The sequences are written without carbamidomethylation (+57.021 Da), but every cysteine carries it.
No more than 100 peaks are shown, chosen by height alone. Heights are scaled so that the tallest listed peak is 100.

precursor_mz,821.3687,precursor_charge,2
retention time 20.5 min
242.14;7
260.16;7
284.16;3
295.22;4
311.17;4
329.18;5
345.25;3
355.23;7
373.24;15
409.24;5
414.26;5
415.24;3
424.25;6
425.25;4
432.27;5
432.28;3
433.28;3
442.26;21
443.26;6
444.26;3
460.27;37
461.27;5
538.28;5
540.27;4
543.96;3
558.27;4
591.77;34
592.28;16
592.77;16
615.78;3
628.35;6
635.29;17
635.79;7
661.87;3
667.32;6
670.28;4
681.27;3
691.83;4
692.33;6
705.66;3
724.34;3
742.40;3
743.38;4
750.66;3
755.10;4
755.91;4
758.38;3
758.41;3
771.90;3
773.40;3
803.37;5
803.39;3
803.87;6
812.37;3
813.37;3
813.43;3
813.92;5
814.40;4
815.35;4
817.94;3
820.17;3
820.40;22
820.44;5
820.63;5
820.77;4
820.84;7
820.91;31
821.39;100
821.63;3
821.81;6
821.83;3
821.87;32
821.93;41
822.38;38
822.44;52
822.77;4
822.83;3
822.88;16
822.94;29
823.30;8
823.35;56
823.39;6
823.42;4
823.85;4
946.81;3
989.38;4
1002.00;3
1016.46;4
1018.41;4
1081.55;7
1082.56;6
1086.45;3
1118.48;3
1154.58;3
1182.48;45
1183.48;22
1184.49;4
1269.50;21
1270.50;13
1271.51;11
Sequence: ASTISPPSSM[Oxidation]EEDKF, probability 99%
Mods: oxidation on M10 | Matched intensity: 29% | Cleavages seen: 8 of 14 | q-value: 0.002 | Species: Homo sapiens | Measured neutral mass: 1640.723 Da | Peptide ends: one end was not made by the enzyme | Order not shown by the fragments: A1-S2, P6-S9, D13-F15
Interpreted peaks: 242.14 -> b3-H2O; 260.16 -> b3; 345.25 -> a4; 355.23 -> b4-H2O; 373.24 -> b4; 409.24 -> y3; 432.27 -> a5; 442.26 -> b5-H2O; 443.26 -> b5-H2O M+1; 460.27 -> b5; 461.27 -> b5 M+1; 538.28 -> y4; 591.77 -> y10^2+; 635.29 -> y11^2+; 667.32 -> y5; 691.83 -> y12^2+; 742.40 -> y13^2+; 812.37 -> precursor-H2O^2+; 814.40 -> y6; 1086.45 -> b11-H2O; 1182.48 -> y10; 1183.48 -> y10 M+1; 1269.50 -> y11; 1270.50 -> y11 M+1

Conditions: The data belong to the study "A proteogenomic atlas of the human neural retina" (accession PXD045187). The origin of the sample is Homo sapiens. Proteolytic enzyme: chymotrypsin. Acquisition was done on timsTOF Pro 2. MS2 resolution: low (0.5 m/z tolerance).